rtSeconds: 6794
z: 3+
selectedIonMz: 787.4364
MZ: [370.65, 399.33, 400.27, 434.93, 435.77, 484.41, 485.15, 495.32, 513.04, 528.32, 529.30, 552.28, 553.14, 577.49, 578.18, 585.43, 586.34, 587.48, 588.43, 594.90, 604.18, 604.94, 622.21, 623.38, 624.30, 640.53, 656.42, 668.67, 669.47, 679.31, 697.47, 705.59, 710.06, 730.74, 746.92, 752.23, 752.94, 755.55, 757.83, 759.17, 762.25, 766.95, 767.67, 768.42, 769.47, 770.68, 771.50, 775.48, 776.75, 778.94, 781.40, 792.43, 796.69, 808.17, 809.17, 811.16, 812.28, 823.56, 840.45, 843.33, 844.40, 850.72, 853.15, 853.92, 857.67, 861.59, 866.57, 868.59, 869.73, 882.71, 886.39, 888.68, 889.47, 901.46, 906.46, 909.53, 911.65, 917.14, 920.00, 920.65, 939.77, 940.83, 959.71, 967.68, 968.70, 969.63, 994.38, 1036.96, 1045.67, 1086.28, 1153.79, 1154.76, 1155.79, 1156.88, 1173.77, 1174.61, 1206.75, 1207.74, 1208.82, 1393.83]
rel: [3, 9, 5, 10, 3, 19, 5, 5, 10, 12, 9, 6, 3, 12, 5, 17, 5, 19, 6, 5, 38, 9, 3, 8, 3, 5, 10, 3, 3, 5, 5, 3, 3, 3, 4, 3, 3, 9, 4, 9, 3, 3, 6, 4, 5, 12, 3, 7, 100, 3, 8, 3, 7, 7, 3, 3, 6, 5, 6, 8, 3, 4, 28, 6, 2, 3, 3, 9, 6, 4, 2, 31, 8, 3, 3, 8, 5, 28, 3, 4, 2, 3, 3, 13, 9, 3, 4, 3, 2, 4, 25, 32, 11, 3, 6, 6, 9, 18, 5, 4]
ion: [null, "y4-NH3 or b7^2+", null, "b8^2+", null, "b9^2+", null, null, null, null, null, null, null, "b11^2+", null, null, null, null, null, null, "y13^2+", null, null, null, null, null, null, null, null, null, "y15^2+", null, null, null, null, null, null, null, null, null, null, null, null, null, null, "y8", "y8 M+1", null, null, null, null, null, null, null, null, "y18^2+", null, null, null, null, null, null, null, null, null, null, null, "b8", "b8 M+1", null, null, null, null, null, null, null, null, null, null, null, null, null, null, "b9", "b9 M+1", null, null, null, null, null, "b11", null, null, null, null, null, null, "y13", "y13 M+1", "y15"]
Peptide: (+229.16)-GLP(+15.99)GVAGAVGEP(+15.99)GPLGIAGP(+15.99)P(+15.99)GAR [0.20] or (+229.16)-GLP(+15.99)GVAGAVGEP(+15.99)GP(+15.99)LGIAGPP(+15.99)GAR [0.15]
Localization is not certain.

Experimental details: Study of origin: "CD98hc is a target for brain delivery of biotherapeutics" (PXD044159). The sample was sourced from Homo sapiens. Proteins were subjected to digestion with trypsin. Spectra were acquired by CID fragmentation; the instrument was Orbitrap Fusion. Expect fragment mass errors of up to 0.5 m/z.